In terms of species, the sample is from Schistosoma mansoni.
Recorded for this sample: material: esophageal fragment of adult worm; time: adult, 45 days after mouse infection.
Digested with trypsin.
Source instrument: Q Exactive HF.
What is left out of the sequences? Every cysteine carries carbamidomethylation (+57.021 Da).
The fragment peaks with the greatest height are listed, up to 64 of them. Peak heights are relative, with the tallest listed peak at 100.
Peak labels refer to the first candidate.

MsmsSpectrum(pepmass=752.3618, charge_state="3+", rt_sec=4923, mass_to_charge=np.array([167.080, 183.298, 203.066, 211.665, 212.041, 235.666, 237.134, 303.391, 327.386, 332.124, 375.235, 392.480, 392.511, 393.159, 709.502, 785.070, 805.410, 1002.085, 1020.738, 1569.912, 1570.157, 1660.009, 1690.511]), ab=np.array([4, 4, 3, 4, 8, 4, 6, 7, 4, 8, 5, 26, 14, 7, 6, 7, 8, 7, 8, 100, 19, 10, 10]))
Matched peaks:
375.235 y(3)+
805.410 y(7)+
203.066 b(2)+
332.124 b(3)-H2O+
Likeliest peptide: DSFVPSIINFNTDDVTDSIR
Certainty: weak, 60%